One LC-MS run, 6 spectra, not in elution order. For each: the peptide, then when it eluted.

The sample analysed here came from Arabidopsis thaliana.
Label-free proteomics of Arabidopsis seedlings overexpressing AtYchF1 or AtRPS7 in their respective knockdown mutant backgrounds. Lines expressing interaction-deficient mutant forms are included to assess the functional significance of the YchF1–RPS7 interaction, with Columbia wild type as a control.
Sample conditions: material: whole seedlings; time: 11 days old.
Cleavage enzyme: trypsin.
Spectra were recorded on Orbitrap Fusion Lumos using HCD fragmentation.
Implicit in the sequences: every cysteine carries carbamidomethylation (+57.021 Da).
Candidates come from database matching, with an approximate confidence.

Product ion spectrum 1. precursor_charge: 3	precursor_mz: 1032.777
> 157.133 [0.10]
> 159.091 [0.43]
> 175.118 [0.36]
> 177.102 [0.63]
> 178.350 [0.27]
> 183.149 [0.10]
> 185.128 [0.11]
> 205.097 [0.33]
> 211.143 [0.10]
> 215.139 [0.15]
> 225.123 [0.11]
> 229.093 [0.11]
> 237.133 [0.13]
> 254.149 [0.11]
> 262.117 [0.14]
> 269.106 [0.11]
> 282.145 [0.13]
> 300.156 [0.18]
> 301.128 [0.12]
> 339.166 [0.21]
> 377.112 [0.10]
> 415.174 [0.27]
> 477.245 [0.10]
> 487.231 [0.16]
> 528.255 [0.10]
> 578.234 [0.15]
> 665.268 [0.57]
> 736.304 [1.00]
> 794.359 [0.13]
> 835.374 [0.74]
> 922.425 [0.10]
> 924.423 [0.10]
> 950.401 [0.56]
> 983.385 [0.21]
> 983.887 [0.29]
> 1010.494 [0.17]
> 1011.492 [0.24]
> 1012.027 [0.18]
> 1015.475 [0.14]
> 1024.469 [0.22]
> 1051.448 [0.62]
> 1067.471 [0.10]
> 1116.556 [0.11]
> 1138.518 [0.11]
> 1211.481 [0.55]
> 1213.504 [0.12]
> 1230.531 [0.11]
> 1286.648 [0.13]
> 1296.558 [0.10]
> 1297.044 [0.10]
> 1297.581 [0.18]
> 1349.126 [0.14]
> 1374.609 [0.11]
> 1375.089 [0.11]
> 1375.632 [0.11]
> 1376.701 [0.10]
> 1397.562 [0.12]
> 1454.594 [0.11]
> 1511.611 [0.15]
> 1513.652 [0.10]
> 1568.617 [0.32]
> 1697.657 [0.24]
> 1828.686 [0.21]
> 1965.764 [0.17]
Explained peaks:
imm(W): 159.091
y1: 175.118
a2: 177.102
b2: 205.097
int(NN): 229.093
int(VH): 237.133
b3: 262.117
int(HM): 269.106
int(NW): 301.128
int(CTD): 377.112
int(NNW): 415.174
b6-H2O: 487.231
int(NNWI): 528.255
y4: 578.234
y5: 665.268
y6: 736.304
y7: 835.374
y8: 950.401
y17++: 983.385
y17++ 13C: 983.887
b10-NH3: 1015.475
y9: 1051.448
y10: 1211.481
y21-H2O++: 1230.531
y22++: 1296.558
y24++: 1374.609
y11: 1397.562
y12: 1454.594
y13: 1511.611
y14: 1568.617
y15: 1697.657
y16: 1828.686
y17: 1965.764
Candidates: {"GFGSGVNNWIVHMEGGGWCTDVASCNER": 0.99}
Recorded at 56.2 min

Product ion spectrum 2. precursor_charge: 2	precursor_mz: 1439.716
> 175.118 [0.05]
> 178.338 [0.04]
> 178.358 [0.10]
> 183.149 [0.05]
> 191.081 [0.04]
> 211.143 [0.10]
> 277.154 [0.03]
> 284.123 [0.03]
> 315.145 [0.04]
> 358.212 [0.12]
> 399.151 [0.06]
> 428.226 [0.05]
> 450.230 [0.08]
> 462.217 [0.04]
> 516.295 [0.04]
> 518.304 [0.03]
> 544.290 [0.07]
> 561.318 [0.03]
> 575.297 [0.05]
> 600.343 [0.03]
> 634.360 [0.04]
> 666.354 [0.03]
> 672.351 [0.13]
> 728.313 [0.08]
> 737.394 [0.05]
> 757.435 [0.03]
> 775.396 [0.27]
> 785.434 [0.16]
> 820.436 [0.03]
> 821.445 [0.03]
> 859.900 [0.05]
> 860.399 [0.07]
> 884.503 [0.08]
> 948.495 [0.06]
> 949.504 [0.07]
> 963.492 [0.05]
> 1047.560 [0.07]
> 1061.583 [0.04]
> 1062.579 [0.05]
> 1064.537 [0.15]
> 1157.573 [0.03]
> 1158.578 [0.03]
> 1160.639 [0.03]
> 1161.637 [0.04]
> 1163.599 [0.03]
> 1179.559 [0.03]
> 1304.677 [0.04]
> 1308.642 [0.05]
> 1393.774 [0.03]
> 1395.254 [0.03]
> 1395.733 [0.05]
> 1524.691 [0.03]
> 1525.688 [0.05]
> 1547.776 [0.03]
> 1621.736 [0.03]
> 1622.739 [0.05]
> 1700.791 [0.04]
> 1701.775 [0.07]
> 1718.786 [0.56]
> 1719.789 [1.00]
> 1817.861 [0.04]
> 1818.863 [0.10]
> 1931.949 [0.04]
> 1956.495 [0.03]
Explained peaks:
y1: 175.118
b2: 277.154
int(PLF): 358.212
int(WQL): 428.226
int(FWQ): 462.217
int(PLFW): 544.290
int(LFWQ): 575.297
b5: 634.360
y6: 666.354
int(PLFWQ): 672.351
y7: 737.394
int(PLFWQL): 785.434
b6: 820.436
y16++: 859.900
y16++ 13C: 860.399
b7: 948.495
b7 13C: 949.504
y9: 963.492
b8: 1061.583
b8 13C: 1062.579
y10: 1064.537
b9: 1160.639
b9 13C: 1161.637
y11: 1179.559
y14: 1524.691
y14 13C: 1525.688
y15: 1621.736
y15 13C: 1622.739
y16-H2O: 1700.791
y16-NH3: 1701.775
y16: 1718.786
y16 13C: 1719.789
y17: 1817.861
Candidates: {"YLPLFWQLVPPSEEDTPEASAAYVR": 0.99}
Recorded at 62.2 min

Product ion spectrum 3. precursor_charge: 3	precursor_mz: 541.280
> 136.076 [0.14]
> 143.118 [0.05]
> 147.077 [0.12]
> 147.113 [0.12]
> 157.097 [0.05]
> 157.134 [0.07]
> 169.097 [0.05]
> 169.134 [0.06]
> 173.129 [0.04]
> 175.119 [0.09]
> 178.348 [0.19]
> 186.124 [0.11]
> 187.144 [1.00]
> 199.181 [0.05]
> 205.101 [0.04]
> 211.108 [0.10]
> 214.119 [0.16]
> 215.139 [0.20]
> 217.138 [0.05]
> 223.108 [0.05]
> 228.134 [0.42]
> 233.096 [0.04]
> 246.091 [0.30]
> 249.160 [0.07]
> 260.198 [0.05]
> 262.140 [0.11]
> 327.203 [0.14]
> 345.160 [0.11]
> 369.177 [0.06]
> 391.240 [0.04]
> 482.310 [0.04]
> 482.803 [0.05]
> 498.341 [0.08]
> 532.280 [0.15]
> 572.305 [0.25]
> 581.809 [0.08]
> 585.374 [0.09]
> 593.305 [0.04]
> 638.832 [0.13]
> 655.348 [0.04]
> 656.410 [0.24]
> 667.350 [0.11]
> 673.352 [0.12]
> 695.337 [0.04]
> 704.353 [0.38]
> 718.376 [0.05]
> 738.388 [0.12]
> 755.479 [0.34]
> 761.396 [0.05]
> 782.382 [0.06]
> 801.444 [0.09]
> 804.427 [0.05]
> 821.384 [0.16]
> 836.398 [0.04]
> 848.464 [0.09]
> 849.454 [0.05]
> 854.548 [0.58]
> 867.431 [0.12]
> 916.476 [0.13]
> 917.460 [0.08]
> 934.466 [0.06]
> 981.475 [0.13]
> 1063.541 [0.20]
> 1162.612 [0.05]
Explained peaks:
y1: 147.113
a2: 187.144
b2: 215.139
y2: 262.140
int(MNV): 345.160
y9++: 532.280
y5: 572.305
y10++: 581.809
y11++: 638.832
y6-H2O: 655.348
y6: 673.352
y12++: 704.353
y7: 801.444
b7: 821.384
y8: 916.476
y9: 1063.541
y10: 1162.612
Candidates: {"TLMNVFDKTPNVDK": 0.99}
Looks chimeric with: VQVVASPLIR (2+), giving y1 175.119, b2 228.134, b3 327.203, y4 498.341, y5 585.374, y6 656.410, y7 755.479, y8 854.548
Recorded at 35.6 min

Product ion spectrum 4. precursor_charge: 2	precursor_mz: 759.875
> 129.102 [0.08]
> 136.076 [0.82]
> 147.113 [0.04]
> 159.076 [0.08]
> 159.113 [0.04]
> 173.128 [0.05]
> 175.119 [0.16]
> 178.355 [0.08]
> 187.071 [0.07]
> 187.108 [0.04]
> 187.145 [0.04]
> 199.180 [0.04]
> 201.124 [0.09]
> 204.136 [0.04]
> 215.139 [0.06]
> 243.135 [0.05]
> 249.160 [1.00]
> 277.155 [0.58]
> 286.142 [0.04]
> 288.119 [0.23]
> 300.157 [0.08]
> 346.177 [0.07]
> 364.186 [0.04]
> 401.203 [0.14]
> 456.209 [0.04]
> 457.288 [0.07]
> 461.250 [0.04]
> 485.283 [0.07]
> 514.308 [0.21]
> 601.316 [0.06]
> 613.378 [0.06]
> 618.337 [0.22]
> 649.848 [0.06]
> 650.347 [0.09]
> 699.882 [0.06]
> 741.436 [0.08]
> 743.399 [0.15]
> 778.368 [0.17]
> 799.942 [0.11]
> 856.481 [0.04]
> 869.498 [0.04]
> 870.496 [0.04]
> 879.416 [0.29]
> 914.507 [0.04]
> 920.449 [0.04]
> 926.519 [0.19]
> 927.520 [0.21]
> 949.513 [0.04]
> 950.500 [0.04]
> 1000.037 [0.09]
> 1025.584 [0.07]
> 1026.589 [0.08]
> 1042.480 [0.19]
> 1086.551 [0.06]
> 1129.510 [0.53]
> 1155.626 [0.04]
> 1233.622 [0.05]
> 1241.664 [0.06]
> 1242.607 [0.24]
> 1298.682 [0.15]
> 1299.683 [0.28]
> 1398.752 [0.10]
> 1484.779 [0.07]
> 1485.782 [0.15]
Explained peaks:
imm(Y): 136.076
int(IS-CO): 173.128
y1: 175.119
int(IS): 201.124
a2: 249.160
b2: 277.155
int(YIS-H2O): 346.177
int(YIS): 364.186
y5-NH3: 601.316
y5: 618.337
y6: 778.368
y7: 879.416
y8: 1042.480
y9: 1129.510
y10: 1242.607
Candidates: {"LYISYTCPFAQR": 0.99}
Looks chimeric with: YLTGEIISVGSEVGQQVGPGKR (3+), giving y4 457.288, y5 514.308, y6 613.378, y7 741.436, y8 869.498, y9 926.519, y10 1025.584, y12 1241.664, y13 1298.682, y15 1484.779
Recorded at 46.5 min

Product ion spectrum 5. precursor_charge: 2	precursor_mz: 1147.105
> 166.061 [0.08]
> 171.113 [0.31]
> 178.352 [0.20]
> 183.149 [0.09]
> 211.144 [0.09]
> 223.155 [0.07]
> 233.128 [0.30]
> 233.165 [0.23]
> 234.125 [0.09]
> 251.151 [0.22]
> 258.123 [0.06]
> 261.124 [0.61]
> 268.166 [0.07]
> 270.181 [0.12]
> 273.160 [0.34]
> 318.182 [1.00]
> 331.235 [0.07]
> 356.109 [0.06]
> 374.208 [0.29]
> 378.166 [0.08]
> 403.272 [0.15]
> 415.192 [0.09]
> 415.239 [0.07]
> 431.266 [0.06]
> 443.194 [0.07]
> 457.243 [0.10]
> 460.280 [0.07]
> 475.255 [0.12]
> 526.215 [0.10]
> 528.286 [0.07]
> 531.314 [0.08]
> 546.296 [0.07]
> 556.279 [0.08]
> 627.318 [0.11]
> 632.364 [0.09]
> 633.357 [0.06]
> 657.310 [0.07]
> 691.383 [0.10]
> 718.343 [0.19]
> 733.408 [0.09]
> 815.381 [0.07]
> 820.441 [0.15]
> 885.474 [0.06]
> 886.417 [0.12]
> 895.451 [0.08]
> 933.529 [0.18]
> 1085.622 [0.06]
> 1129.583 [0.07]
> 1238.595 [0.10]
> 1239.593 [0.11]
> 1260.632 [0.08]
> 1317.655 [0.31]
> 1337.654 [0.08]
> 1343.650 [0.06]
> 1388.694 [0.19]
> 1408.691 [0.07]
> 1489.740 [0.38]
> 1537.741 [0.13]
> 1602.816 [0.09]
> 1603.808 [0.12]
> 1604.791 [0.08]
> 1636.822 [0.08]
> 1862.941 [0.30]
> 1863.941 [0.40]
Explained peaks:
b2: 171.113
b3: 318.182
y3: 331.235
int(IPY): 374.208
a4: 403.272
b4: 431.266
y4: 460.280
int(PYIT): 475.255
y5: 531.314
int(PYITA): 546.296
y6: 632.364
b6: 691.383
y7: 733.408
y8: 820.441
y9: 933.529
y12: 1260.632
y13: 1317.655
y14: 1388.694
y15: 1489.740
y16: 1602.816
y16 13C: 1603.808
y18: 1862.941
y18 13C: 1863.941
Candidates: {"VAFIPYITAGDPDLSTTAEALK": 0.99}
Recorded at 59.3 min

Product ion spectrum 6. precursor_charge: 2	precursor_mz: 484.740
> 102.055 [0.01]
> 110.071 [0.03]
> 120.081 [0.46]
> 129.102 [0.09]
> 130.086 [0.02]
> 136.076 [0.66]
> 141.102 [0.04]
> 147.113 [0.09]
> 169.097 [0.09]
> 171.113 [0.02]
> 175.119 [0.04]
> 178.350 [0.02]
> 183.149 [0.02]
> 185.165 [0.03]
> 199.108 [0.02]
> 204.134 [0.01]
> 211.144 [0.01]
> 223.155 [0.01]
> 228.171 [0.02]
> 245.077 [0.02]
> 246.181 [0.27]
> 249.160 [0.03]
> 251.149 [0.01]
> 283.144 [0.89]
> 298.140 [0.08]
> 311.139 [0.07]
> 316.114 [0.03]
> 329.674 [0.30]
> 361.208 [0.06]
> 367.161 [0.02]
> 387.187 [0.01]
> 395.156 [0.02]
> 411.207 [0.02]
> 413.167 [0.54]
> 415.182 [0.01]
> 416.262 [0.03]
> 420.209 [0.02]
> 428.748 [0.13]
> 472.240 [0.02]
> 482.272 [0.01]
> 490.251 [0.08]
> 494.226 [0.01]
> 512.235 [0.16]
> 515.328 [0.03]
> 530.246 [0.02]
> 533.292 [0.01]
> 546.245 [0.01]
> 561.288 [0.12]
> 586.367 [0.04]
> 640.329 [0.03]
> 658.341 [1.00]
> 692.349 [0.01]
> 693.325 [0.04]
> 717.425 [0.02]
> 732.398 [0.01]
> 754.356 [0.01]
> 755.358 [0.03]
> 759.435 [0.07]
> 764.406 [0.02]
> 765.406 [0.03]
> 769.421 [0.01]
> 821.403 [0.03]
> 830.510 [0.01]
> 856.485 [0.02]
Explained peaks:
imm(E): 102.055
imm(F): 120.081
y1-H2O: 129.102
y1-NH3: 130.086
imm(Y): 136.076
int(PA-CO): 141.102
y1: 147.113
int(PA): 169.097
y2-H2O: 228.171
int(ED): 245.077
y2: 246.181
a2: 283.144
int(PAE): 298.140
b2: 311.139
int(AED): 316.114
y6++: 329.674
y3: 361.208
y7++: 411.207
int(PAED): 413.167
int(AEDV): 415.182
y4-H2O: 472.240
y4: 490.251
int(PAEDV): 512.235
y5: 561.288
y6-H2O: 640.329
y6: 658.341
y7: 821.403
Candidates: {"FYPAEDVK": 0.99}
Looks chimeric with: KAPGGAPANVAVGIAR (3+), giving y1 175.119, y4 416.262, b6 482.272, y5 515.328, y6 586.367, b9 764.406
Recorded at 21.3 min